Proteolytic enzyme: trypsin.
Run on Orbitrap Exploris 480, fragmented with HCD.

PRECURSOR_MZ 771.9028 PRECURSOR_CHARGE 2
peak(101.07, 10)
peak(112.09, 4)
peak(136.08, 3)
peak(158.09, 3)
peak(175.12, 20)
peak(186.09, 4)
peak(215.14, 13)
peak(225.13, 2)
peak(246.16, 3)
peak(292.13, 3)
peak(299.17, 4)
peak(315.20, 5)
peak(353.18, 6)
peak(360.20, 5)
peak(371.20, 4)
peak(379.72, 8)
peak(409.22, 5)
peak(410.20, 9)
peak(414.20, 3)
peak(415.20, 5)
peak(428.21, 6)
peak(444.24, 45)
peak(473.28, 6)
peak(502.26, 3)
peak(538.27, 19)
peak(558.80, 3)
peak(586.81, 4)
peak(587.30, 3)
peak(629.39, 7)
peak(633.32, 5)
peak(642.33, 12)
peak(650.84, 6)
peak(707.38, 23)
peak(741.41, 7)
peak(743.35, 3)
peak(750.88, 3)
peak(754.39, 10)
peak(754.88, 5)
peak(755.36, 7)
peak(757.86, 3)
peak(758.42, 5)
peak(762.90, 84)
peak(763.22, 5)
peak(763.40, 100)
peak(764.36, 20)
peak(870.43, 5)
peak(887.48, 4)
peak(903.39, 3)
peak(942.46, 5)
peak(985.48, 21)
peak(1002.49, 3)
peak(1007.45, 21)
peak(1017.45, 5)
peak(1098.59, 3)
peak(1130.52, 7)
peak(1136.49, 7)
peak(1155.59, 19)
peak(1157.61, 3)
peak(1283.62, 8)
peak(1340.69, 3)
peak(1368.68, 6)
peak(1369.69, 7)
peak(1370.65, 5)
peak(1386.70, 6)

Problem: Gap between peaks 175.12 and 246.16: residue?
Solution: The distance between the peaks is 71.04, which fits the residue mass of alanine (A), 71.04.

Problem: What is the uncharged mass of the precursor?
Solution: Neutral mass: 1541.791 Da; formula: (m/z − 1.00728) × 2.

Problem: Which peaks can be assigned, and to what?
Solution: y1 (175.12), y2 (246.16), y3 (360.20), y4 (473.28), y5 (629.39), y6 (758.42), y6²⁺ (379.72), y7 (887.48), y7²⁺ (444.24), y8 (1002.49), y10²⁺ (586.81), y11²⁺ (650.84), y12²⁺ (707.38), b3 (371.20), b4 (428.21), b12 (1368.68), y1-NH3 (158.09), y6-NH3 (741.41), y7-NH3 (870.43), y8-NH3 (985.48), y10-NH3 (1155.59), y11-NH3 (1283.62), y11-NH3²⁺ (642.33), b2-H2O (225.13), b3-H2O (353.18), b4-H2O (410.20), a2 (215.14), a12 (1340.69), precursor-H2O²⁺ (762.90), precursor-NH3²⁺ (763.40), int QG (186.09), int LQG (299.17), imm(Q) (101.07), imm(R-NH3) (112.09), b12 isotope (1369.69)

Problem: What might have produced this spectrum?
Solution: ELQGIDEERINAR 99%

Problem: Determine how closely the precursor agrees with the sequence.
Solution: Calculation gives m/z 771.8972, hence an error of +7.3 ppm.